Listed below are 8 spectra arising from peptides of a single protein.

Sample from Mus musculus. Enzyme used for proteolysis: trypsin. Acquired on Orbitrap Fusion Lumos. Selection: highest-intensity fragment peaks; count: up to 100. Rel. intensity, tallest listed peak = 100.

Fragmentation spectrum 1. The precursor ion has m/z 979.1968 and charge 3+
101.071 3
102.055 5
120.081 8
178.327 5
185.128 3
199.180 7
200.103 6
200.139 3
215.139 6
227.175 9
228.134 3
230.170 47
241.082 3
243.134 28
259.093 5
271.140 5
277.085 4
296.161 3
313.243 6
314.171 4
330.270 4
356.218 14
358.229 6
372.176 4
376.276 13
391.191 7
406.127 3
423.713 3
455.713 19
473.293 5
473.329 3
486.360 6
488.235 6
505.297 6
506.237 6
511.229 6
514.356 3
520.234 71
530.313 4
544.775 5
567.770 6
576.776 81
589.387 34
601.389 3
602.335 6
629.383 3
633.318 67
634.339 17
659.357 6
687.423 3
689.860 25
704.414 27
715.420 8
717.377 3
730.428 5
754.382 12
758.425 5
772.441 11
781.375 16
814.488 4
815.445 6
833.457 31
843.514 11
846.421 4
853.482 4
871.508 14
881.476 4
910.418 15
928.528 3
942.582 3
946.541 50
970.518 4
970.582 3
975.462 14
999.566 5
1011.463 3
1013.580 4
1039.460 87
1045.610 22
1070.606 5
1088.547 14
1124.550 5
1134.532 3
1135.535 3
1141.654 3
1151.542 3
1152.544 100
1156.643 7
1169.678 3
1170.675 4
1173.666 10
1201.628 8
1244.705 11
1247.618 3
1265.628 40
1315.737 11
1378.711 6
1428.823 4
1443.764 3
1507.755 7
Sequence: [+229.1629]-QFEM[+15.9949]EELILELAAQVLEDK[+229.1629]GVG
Probability correct: 99%
Other candidates: nothing close
Assigned peaks: 101.071 imm(Q) | 102.055 imm(E) | 120.081 imm(F) | 185.128 int LA | 199.180 int LI-CO | 200.103 int AQ | 200.139 int QV-CO | 215.139 int EL-CO | 227.175 int LI | 228.134 int QV | 230.170 intact tag | 241.082 int EE-H2O | 243.134 int EL | 259.093 int EE | 271.140 int AAQ | 277.085 int EM[+15.9949] | 296.161 int ELA-H2O | 314.171 int ELA | 356.218 int ELI | 358.229 b1 | 372.176 int EEL | 406.127 int EM[+15.9949]E | 473.293 int DK[+229.1629] | 505.297 b2 | 514.356 int K[+229.1629]GV | 530.313 int DK[+229.1629]G | 589.387 y4 | 602.335 int EDK[+229.1629] | 629.383 int DK[+229.1629]GV | 634.339 b3 | 659.357 int EDK[+229.1629]G | 704.414 y5 | 715.420 int LEDK[+229.1629] | 717.377 b4-CH4SO | 781.375 b4 | 815.445 y6-H2O | 833.457 y6 | 846.421 b5-CH4SO | 910.418 b5 | 928.528 y7-H2O | 946.541 y7 | 975.462 b6-CH4SO | 1011.463 a6 | 1013.580 y17 2+ | 1039.460 b6 | 1045.610 y8 | 1088.547 b7-CH4SO | 1124.550 a7 | 1134.532 b7-H2O | 1135.535 b7-H2O M+1 | 1152.544 b7 | 1156.643 y9-NH3 | 1173.666 y9 | 1201.628 b8-CH4SO | 1244.705 y10 | 1247.618 b8-H2O | 1265.628 b8 | 1315.737 y11 | 1378.711 b9 | 1428.823 y12 | 1443.764 b10-CH4SO | 1507.755 b10

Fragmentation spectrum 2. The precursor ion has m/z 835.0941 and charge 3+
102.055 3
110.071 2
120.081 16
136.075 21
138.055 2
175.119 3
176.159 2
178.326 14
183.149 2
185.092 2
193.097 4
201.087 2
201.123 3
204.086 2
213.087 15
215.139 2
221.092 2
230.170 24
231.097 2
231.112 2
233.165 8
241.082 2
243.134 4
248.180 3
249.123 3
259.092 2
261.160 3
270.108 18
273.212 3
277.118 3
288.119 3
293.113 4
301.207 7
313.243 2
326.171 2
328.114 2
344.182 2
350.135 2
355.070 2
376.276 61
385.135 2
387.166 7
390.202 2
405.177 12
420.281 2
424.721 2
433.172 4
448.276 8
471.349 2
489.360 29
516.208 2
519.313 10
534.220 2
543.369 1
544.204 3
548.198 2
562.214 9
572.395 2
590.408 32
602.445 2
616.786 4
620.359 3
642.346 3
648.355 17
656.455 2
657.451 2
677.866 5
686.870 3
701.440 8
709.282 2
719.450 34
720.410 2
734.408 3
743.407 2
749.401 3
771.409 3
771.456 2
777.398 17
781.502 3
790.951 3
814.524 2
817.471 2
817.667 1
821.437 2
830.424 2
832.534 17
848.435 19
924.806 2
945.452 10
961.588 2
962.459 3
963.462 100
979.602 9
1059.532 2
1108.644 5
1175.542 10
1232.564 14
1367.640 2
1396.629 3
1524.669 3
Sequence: [+229.1629]-AFAEEADPDGYEFLETLK[+229.1629]
Probability correct: 99%
Other candidates: nothing close
Assigned peaks: 102.055 imm(E) | 120.081 imm(F) | 136.075 imm(Y) | 185.092 int DP-CO | 193.097 int GY-CO | 201.087 int AE | 213.087 int DP | 215.139 int TL | 221.092 int GY | 230.170 intact tag | 231.097 int ET | 233.165 int FL-CO | 241.082 int EE-H2O | 243.134 int LE | 249.123 int EF-CO | 259.092 int EE | 261.160 int FL | 270.108 int PDG | 273.212 a1 | 277.118 int EF | 293.113 int YE | 301.207 b1 | 326.171 int LET-H2O | 328.114 int DPD | 344.182 int LET | 350.135 int GYE | 376.276 y1 | 385.135 int DPDG | 390.202 int EFL | 420.281 a2 | 433.172 int PDGY | 448.276 b2 | 471.349 y2-H2O | 489.360 y2 | 519.313 b3 | 562.214 int PDGYE | 572.395 y3-H2O | 590.408 y3 | 620.359 a4 | 648.355 b4 | 701.440 y4-H2O | 709.282 int PDGYEF | 719.450 y4 | 749.401 a5 | 777.398 b5 | 814.524 y5-H2O | 830.424 b6-H2O | 832.534 y5 | 848.435 b6 | 945.452 b7-H2O | 961.588 y6-H2O | 963.462 b7 | 979.602 y6 | 1108.644 y7 | 1175.542 b9 | 1232.564 b10 | 1524.669 b12

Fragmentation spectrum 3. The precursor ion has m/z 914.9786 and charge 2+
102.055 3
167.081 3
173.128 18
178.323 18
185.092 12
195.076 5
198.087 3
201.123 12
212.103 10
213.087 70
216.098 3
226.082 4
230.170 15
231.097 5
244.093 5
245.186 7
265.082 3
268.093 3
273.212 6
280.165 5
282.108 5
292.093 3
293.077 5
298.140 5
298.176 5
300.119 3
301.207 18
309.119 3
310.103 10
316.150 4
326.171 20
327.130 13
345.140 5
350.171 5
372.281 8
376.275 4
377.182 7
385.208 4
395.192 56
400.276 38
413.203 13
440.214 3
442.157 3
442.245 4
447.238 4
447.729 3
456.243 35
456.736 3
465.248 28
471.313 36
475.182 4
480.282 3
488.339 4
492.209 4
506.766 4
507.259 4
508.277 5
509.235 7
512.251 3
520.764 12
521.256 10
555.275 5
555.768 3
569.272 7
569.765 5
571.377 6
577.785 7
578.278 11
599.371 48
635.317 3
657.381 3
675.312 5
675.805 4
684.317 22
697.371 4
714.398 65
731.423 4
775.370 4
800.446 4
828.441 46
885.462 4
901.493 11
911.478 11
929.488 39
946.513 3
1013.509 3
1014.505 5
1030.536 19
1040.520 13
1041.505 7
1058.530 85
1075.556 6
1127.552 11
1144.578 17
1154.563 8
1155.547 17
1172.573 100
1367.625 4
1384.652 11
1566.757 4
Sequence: [+229.1629]-AVAQDNTENPDLSII
Probability correct: 99%
Other candidates: nothing close
Assigned peaks: 102.055 imm(E) | 173.128 int LS-CO | 185.092 int PD-CO | 198.087 int NT-H2O | 201.123 int LS | 212.103 int NP | 213.087 int PD | 216.098 int NT | 230.170 intact tag | 231.097 int TE | 244.093 int QD | 245.186 y2 | 273.212 a1 | 298.140 int DLS-H2O | 301.207 b1 | 316.150 int DLS | 326.171 int PDL | 327.130 int NPD | 345.140 int NTE | 372.281 a2 | 400.276 b2 | 413.203 int PDLS | 440.214 int NPDL | 471.313 b3 | 571.377 a4 | 599.371 b4 | 657.381 y6 | 697.371 b5-NH3 | 714.398 b5 | 800.446 a6 | 828.441 b6 | 901.493 a7 | 911.478 b7-H2O | 929.488 b7 | 1030.536 a8 | 1040.520 b8-H2O | 1041.505 b8-NH3 | 1058.530 b8 | 1144.578 a9 | 1154.563 b9-H2O | 1155.547 b9-NH3 | 1172.573 b9 | 1367.625 b11-NH3 | 1384.652 b11 | 1566.757 b13-H2O

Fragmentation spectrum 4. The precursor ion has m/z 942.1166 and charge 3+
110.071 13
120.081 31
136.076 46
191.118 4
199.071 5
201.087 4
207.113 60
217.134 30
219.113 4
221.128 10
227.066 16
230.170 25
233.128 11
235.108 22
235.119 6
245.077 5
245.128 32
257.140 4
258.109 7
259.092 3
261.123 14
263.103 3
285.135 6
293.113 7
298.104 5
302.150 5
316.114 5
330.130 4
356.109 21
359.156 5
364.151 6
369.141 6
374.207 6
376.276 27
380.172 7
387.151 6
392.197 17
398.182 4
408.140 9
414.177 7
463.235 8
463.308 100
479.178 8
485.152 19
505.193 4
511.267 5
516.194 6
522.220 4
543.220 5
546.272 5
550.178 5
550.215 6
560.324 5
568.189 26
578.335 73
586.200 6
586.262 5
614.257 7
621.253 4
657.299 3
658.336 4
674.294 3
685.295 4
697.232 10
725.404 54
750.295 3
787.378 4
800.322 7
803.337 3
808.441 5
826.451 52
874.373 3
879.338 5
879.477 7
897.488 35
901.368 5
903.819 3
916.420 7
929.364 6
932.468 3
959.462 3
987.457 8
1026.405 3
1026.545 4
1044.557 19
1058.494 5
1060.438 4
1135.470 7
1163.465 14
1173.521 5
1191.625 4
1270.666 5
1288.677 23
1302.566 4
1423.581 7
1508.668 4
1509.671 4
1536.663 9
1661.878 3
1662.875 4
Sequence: AYEDAAEEFHPYIPFFATFDSK[+229.1629]
Probability correct: 99%
Other candidates: nothing close
Assigned peaks: 110.071 imm(H) | 120.081 imm(F) | 136.076 imm(Y) | 191.118 int FA-CO | 201.087 int AE | 207.113 a2 | 217.134 int PF-CO | 219.113 int FA | 227.066 int ED-H2O | 230.170 intact tag | 233.128 int PY-CO | 235.108 b2 | 235.119 int HP | 245.077 int ED | 245.128 int PF | 257.140 int FH-CO | 258.109 int DAA | 259.092 int EE | 261.123 int PY | 263.103 int FD | 285.135 int FH | 293.113 int YE | 298.104 int EDA-H2O | 316.114 int EDA | 330.130 int AEE | 364.151 b3 | 374.207 int PYI | 376.276 y1 | 387.151 int EDAA | 392.197 int PFF | 398.182 int HPY | 408.140 int YED | 414.177 int EFH | 463.235 int PFFA | 463.308 y2 | 479.178 b4 | 511.267 int HPYI | 522.220 a5 | 543.220 int EEFH | 550.215 b5 | 560.324 y3-H2O | 578.335 y3 | 621.253 b6 | 725.404 y4 | 750.295 b7 | 808.441 y5-H2O | 826.451 y5 | 879.338 b8 | 879.477 y6-H2O | 897.488 y6 | 1026.405 b9 | 1026.545 y7-H2O | 1044.557 y7 | 1135.470 a10 | 1163.465 b10 | 1191.625 y8 | 1270.666 y9-H2O | 1288.677 y9 | 1423.581 b12 | 1508.668 a13 | 1509.671 a13 M+1 | 1536.663 b13 | 1661.878 y12 | 1662.875 y12 M+1

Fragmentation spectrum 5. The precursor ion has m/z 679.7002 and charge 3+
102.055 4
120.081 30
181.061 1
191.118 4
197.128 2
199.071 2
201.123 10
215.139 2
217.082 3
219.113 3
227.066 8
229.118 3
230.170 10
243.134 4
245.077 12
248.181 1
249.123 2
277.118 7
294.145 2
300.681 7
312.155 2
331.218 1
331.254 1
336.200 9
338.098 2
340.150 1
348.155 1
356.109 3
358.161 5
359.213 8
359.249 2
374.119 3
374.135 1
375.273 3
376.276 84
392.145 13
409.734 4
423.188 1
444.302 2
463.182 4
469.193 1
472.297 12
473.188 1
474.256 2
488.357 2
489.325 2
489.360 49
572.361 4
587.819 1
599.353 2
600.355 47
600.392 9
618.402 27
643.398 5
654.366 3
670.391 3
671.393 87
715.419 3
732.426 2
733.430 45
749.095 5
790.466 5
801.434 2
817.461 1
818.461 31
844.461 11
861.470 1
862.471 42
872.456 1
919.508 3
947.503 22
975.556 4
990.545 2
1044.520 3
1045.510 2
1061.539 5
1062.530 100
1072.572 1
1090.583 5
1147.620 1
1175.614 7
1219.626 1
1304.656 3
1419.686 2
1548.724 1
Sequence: [+229.1629]-ELQAFEN[+0.9840]IEDEIK[+229.1629]
Probability correct: 99%
Other candidates: nothing close
Assigned peaks: 102.055 imm(E) | 120.081 imm(F) | 191.118 int AF-CO | 201.123 int N[+0.9840]I-CO | 215.139 int IE-CO | 217.082 int EN[+0.9840]-CO | 219.113 int AF | 227.066 int EN[+0.9840]-H2O | 229.118 int N[+0.9840]I | 230.170 intact tag | 243.134 int IE | 245.077 int EN[+0.9840] | 249.123 int FE-CO | 277.118 int FE | 331.218 a1 | 340.150 int EN[+0.9840]I-H2O | 348.155 int AFE | 356.109 int EDE-H2O | 358.161 int EN[+0.9840]I | 359.213 b1 | 359.249 y1-NH3 | 374.119 int EDE | 374.135 int FEN[+0.9840]-H2O | 376.276 y1 | 392.145 int FEN[+0.9840] | 444.302 a2 | 463.182 int AFEN[+0.9840] | 472.297 b2 | 473.188 int N[+0.9840]IED | 489.360 y2 | 572.361 a3 | 600.355 b3 | 600.392 y3-H2O | 618.402 y3 | 643.398 a4 | 654.366 b4-NH3 | 671.393 b4 | 715.419 y4-H2O | 733.430 y4 | 790.466 a5 | 801.434 b5-NH3 | 818.461 b5 | 844.461 y5-H2O | 862.471 y5 | 919.508 a6 | 947.503 b6 | 975.556 y6 | 1044.520 b7-H2O | 1045.510 b7-NH3 | 1062.530 b7 | 1072.572 y7-H2O | 1090.583 y7 | 1147.620 a8 | 1175.614 b8 | 1219.626 y8 | 1304.656 b9 | 1419.686 b10 | 1548.724 b11

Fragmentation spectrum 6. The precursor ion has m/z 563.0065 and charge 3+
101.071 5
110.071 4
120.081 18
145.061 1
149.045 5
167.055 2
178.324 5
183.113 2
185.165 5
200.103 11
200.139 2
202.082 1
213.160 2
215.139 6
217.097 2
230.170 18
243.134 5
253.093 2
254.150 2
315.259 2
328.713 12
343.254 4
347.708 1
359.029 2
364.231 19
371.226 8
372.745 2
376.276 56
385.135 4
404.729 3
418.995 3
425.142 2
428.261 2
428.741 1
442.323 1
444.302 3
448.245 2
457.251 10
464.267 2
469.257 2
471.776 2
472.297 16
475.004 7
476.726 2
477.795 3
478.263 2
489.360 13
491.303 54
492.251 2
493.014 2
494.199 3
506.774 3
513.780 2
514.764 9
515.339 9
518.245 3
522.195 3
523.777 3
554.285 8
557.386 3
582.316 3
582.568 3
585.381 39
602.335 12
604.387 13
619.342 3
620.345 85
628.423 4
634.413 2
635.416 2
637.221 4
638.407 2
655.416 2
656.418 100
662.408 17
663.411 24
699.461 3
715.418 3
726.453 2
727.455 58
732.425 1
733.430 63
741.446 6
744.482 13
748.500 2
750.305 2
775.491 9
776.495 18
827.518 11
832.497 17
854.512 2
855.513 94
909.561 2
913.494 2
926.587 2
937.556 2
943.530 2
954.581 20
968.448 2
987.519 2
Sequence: [+229.1629]-LELAAQVLEDK[+229.1629]
Probability correct: 99%
Other candidates: nothing close
Assigned peaks: 101.071 imm(Q) | 185.165 int VL-CO | 200.103 int AQ | 213.160 int VL | 215.139 int EL-CO | 230.170 intact tag | 243.134 int EL | 315.259 a1 | 343.254 b1 | 376.276 y1 | 444.302 a2 | 471.776 y6-H2O 2+ | 472.297 b2 | 491.303 y2 | 557.386 a3 | 585.381 b3 | 602.335 y3-H2O | 620.345 y3 | 628.423 a4 | 638.407 b4-H2O | 656.418 b4 | 699.461 a5 | 715.418 y4-H2O | 727.455 b5 | 733.430 y4 | 827.518 a6 | 832.497 y5 | 855.513 b6 | 926.587 a7 | 937.556 b7-NH3 | 943.530 y6-NH3 | 954.581 b7

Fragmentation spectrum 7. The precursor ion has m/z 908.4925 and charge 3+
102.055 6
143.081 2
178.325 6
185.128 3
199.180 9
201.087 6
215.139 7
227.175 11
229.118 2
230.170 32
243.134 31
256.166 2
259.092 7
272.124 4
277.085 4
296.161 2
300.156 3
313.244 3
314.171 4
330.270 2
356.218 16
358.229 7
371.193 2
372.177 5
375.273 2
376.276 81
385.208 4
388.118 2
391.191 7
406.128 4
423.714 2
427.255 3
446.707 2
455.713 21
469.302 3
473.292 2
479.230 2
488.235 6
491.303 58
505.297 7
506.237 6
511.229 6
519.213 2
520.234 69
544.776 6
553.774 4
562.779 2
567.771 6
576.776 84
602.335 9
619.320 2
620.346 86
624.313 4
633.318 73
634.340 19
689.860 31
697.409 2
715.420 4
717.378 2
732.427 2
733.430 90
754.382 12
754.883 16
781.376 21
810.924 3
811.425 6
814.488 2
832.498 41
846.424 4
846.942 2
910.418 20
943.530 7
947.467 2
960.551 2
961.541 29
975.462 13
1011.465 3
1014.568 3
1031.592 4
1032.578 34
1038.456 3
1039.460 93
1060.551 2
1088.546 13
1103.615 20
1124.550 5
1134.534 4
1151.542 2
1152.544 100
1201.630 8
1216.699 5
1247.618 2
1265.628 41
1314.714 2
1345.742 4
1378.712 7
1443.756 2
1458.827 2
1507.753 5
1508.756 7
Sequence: [+229.1629]-QFEM[+15.9949]EELILELAAQ[+0.9840]VLEDK[+229.1629]
Probability correct: 99%
Other candidates: nothing close
Assigned peaks: 102.055 imm(E) | 143.081 int AA | 185.128 int LA | 199.180 int LI-CO | 201.087 int AQ[+0.9840] | 215.139 int EL-CO | 227.175 int LI | 229.118 int Q[+0.9840]V | 230.170 intact tag | 243.134 int EL | 256.166 int LAA | 259.092 int EE | 272.124 int AAQ[+0.9840] | 277.085 int EM[+15.9949] | 296.161 int ELA-H2O | 300.156 int AQ[+0.9840]V | 314.171 int ELA | 356.218 int ELI | 358.229 b1 | 371.193 int AAQ[+0.9840]V | 372.177 int EEL | 376.276 y1 | 385.208 int ELAA | 388.118 int EM[+15.9949]E-H2O | 406.128 int EM[+15.9949]E | 427.255 int LELA | 469.302 int ELIL | 473.292 y2-H2O | 491.303 y2 | 505.297 b2 | 519.213 int M[+15.9949]EEL | 602.335 y3-H2O | 620.346 y3 | 634.340 b3 | 715.420 y4-H2O | 717.378 b4-CH4SO | 733.430 y4 | 781.376 b4 | 814.488 y5-H2O | 832.498 y5 | 846.424 b5-CH4SO | 910.418 b5 | 943.530 y6-H2O | 961.541 y6 | 975.462 b6-CH4SO | 1011.465 a6 | 1014.568 y7-H2O | 1032.578 y7 | 1039.460 b6 | 1088.546 b7-CH4SO | 1103.615 y8 | 1124.550 a7 | 1134.534 b7-H2O | 1152.544 b7 | 1201.630 b8-CH4SO | 1216.699 y9 | 1247.618 b8-H2O | 1265.628 b8 | 1314.714 b9-CH4SO | 1345.742 y10 | 1378.712 b9 | 1443.756 b10-CH4SO | 1458.827 y11 | 1507.753 b10 | 1508.756 b10 M+1

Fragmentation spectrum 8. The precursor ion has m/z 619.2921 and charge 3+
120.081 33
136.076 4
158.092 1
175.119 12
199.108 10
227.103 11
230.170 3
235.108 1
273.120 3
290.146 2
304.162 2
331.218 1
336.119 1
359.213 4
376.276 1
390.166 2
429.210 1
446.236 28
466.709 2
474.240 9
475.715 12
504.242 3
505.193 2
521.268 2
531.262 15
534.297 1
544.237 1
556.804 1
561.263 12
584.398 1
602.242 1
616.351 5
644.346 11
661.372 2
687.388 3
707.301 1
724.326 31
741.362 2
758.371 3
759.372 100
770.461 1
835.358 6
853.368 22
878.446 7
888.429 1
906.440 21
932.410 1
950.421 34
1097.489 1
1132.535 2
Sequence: [+229.1629]-EDGLDFPEYDGVDR
Probability correct: 99%
Other candidates: nothing close
Assigned peaks: 120.081 imm(F) | 136.076 imm(Y) | 158.092 y1-NH3 | 175.119 y1 | 199.108 int PE-CO | 227.103 int PE | 230.170 intact tag | 273.120 y2-NH3 | 290.146 y2 | 331.218 a1 | 336.119 int YDG | 359.213 b1 | 390.166 int PEY | 429.210 y4-NH3 | 446.236 y4 | 466.709 y8-H2O 2+ | 474.240 b2 | 475.715 y8 2+ | 505.193 int PEYD | 531.262 b3 | 544.237 y5-NH3 | 561.263 y5 | 616.351 a4 | 644.346 b4 | 707.301 y6-NH3 | 724.326 y6 | 741.362 b5-H2O | 759.372 b5 | 835.358 y7-H2O | 853.368 y7 | 878.446 a6 | 888.429 b6-H2O | 906.440 b6 | 932.410 y8-H2O | 950.421 y8 | 1097.489 y9 | 1132.535 b8

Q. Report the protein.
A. Calsequestrin-1 (Casq1, O09165).

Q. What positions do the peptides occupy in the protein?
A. EDGLDFPEYDGVDR (35-48), QFEMEELILELAAQVLEDK (84-102), QFEMEELILELAAQVLEDKGVG (84-105), LELAAQVLEDK (92-102), ELQAFENIEDEIK (169-181), AYEDAAEEFHPYIPFFATFDSK (196-217), AFAEEADPDGYEFLETLK (287-304), AVAQDNTENPDLSII (305-319).

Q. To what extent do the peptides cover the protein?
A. Out of 405 residues, 104; that is 26%.